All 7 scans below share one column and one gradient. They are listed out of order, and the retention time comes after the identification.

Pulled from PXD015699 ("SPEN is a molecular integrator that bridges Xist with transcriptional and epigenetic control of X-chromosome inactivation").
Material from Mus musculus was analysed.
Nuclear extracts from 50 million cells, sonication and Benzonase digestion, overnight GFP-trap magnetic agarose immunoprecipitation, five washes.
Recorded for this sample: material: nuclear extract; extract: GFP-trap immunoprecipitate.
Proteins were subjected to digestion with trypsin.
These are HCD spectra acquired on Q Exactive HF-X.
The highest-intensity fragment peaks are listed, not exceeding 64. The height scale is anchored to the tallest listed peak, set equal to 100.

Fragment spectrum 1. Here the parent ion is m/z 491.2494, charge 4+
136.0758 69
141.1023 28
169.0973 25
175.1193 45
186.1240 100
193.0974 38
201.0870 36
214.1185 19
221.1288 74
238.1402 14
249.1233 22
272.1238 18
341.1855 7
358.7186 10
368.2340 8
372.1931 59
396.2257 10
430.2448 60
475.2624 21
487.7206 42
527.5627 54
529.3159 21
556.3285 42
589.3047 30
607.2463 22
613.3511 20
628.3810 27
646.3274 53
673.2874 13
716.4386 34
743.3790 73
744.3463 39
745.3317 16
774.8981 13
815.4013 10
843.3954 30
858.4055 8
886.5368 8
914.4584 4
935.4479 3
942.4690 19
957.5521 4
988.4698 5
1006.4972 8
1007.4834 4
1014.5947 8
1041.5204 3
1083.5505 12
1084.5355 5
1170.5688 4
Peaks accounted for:
y(1)	175.12
y(5)	475.26
y(7)	589.30
y(8)	646.33
y(9)	743.38
y(9)++	372.19
y(10)	858.41
y(12)	1083.55
y(17)++	774.90
b(2)	214.12
a(2)	186.12
int(AEA)	272.12
Suggested sequence: NVAEALGHSPKDPGGGGGSVR
Confidence: confident
Further peaks fit a co-eluting peptide: RNEESGAVVVPGTR, charge 3, m/z 490.93; its peaks: y(6) 628.38, b(6) 673.29, b(8) 843.40, b(9) 942.47
Retention time: 29.5 min

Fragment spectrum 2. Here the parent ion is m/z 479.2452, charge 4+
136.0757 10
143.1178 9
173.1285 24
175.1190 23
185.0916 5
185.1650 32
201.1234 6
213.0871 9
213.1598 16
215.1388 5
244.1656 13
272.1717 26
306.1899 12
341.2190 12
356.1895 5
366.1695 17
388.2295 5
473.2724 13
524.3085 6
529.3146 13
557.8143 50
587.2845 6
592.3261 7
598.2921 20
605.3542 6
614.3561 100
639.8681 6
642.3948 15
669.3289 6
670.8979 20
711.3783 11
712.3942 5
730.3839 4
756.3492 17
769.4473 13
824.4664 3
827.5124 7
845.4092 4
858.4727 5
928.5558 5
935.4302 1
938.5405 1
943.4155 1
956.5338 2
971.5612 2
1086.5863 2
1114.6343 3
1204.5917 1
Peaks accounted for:
y(1)	175.12
y(2)	272.17
y(4)	529.31
y(5)	642.39
y(7)	858.47
y(8)	971.56
y(9)	1086.59
y(10)++	592.33
b(6)++	366.17
b(8)	943.42
b(5)-H2O	598.29
Suggested sequence: SDKREDPDLSELEKPR
Confidence: confident
Retention time: 32.7 min

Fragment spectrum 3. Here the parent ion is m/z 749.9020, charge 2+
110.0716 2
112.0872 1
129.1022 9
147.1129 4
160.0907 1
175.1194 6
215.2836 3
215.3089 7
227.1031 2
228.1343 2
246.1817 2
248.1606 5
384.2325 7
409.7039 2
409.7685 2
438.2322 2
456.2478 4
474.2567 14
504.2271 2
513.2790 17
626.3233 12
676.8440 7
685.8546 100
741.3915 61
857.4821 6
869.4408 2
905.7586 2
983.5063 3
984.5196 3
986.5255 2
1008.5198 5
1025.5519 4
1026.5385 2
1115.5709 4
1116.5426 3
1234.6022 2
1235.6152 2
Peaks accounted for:
y(1)	147.11
y(2)	248.16
y(4)	474.26
y(7)	857.48
y(8)	986.53
y(9)	1115.57
b(2)	228.13
b(3)	384.23
b(4)	513.28
b(7)	869.44
b(8)	1025.55
b(10)++	626.32
b(11)++	676.84
y(1)-H2O	129.10
y(4)-H2O	456.25
b(8)-NH3	1008.52
b(10)-NH3	1234.60
prec-NH3++	741.39
int(PE)	227.10
immonium R-NH3	112.09
b(10)-NH3 isotope	1235.62
Suggested sequence: INREENLRPETK
Confidence: confident
Retention time: 21.6 min

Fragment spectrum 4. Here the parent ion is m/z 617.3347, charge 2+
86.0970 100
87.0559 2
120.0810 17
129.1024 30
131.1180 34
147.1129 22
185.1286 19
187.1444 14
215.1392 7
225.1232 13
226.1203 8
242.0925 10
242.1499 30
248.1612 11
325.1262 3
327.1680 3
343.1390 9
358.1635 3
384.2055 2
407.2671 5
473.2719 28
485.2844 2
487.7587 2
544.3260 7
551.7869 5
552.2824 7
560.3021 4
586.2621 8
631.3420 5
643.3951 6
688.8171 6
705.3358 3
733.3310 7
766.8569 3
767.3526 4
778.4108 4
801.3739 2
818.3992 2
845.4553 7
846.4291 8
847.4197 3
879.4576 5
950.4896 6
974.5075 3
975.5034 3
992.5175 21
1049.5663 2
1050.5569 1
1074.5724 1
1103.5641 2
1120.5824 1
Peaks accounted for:
y(1)	147.11
y(3)	407.27
y(4)	544.33
y(5)	643.40
y(7)	845.46
y(8)	992.52
y(9)	1120.58
b(2)	242.15
y(1)-H2O	129.10
y(8)-H2O	974.51
y(8)-NH3	975.50
y(8)-H2O++	487.76
y(9)-NH3	1103.56
y(9)-H2O++	551.79
y(9)-NH3++	552.28
b(2)-NH3	225.12
int(VHF)	384.21
immonium L/I	86.10
immonium F	120.08
Suggested sequence: LQFSDVHFLK
Confidence: confident
Retention time: 58.2 min

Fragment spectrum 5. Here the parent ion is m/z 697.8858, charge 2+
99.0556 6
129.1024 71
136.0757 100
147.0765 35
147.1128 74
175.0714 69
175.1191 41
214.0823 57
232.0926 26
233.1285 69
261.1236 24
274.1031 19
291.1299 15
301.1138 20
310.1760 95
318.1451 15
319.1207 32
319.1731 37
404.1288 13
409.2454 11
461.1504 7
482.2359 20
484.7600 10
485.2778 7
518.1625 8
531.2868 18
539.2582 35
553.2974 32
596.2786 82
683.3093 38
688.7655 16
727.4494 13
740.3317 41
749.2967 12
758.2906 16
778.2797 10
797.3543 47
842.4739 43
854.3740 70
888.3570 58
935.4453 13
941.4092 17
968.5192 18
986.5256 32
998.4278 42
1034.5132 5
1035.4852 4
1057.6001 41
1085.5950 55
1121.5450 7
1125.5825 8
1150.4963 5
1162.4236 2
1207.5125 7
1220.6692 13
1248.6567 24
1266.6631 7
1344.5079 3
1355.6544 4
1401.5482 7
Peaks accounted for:
y(1)	147.11
y(2)	310.18
y(3)	409.25
y(5)	553.30
y(11)	1125.58
b(7)	727.45
b(8)	842.47
b(10)	986.53
b(11)	1085.60
b(12)	1248.66
y(1)-H2O	129.10
b(10)-H2O	968.52
b(10)-H2O++	484.76
a(11)	1057.60
a(12)	1220.67
immonium Y	136.08
Suggested sequence: LRSTIGVDGSVYK
Confidence: confident
Retention time: 37.7 min

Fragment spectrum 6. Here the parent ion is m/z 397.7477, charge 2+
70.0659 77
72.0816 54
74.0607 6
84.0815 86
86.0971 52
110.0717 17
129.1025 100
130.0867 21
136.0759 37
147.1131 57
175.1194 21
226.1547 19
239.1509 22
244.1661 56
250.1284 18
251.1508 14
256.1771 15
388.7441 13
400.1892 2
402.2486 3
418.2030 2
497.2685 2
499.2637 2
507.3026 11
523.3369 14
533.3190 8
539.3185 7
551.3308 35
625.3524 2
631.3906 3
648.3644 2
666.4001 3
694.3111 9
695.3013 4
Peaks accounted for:
y(1)	147.11
y(2)	244.17
y(5)	539.32
b(2)	256.18
b(5)	551.33
y(1)-H2O	129.10
y(1)-NH3	130.09
y(2)-H2O	226.15
b(2)-NH3	239.15
b(5)-H2O	533.32
a(5)	523.34
prec-H2O++	388.74
immonium P	70.07
immonium V	72.08
immonium T	74.06
immonium K-NH3	84.08
Suggested sequence: VRPPTPK
Confidence: probable
Retention time: 19.3 min

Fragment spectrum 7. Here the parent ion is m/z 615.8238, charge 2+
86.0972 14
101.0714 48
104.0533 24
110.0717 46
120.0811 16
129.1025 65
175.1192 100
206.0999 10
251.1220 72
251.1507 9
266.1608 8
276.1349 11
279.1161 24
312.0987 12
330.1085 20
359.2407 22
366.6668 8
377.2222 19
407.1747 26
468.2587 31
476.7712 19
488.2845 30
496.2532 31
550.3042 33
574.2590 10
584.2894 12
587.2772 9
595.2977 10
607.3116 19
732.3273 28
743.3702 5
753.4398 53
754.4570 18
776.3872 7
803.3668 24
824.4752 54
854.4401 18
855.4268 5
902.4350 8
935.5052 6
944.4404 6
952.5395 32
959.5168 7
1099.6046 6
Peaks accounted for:
y(1)	175.12
y(3)	359.24
y(4)	488.28
y(6)	753.44
y(6)++	377.22
y(7)	824.48
y(8)	952.54
y(8)++	476.77
y(9)	1099.60
y(9)++	550.30
b(2)	279.12
b(3)	407.17
b(6)	743.37
y(8)-NH3	935.51
y(8)-NH3++	468.26
a(2)	251.12
prec-NH3++	607.31
int(HK)	266.16
int(FQ)	276.13
immonium L/I	86.10
immonium Q	101.07
immonium M	104.05
immonium H	110.07
immonium F	120.08
Suggested sequence: MFQAHKEAIR
Confidence: confident
Retention time: 24.4 min